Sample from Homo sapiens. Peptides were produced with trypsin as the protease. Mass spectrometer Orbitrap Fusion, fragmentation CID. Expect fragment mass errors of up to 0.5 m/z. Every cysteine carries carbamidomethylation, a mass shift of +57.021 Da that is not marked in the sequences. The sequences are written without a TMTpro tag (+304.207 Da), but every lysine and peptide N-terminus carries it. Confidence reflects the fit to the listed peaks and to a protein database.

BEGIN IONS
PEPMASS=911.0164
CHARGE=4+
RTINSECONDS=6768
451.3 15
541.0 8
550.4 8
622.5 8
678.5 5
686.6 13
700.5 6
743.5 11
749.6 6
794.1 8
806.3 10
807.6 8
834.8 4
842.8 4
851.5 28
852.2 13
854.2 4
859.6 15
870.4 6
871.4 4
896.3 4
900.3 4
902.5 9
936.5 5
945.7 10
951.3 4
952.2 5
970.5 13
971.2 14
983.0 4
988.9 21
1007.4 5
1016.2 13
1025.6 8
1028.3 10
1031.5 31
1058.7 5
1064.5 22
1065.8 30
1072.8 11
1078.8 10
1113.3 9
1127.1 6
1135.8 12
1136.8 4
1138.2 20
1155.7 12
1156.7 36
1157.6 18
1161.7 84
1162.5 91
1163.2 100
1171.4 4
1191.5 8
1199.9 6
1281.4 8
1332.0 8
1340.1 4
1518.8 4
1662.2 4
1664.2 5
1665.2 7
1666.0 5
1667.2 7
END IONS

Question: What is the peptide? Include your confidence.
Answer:
1. KELTYQNTDLSEIKEEEQVK	very strong, 99%

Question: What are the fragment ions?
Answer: 451.3 (y1), 541.0 (b4++), 550.4 (y2), 622.5 (b5++), 678.5 (y3), 686.6 (b6++), 743.5 (b7++), 749.6 (y7++), 806.3 (y8++), 851.5 (b9++), 859.6 (b14+++), 870.4 (y9++), 936.5 (y5), 945.7 (b16+++), 970.5 (y11++), 988.9 (b17+++), 1016.2 (b12++), 1028.3 (y12++), 1031.5 (b18+++), 1064.5 (b19+++), 1065.8 (y6), 1072.8 (b13++), 1078.8 (y13++), 1135.8 (y14++), 1199.9 (y15++), 1281.4 (y16++), 1332.0 (y17++)

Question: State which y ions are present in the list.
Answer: y1, y2, y3, y5, y6, y7, y8, y9, y11, y12, y13, y14, y15, y16 and y17.

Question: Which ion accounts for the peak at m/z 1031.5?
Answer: It is b18+++ at m/z 1031.5: the first 18 residues (KELTYQNTDLSEIKEEEQ), charge 3+.

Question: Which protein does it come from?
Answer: Leucine-rich repeat flightless-interacting protein 1 (LRRFIP1, Q32MZ4), residues 593 to 612.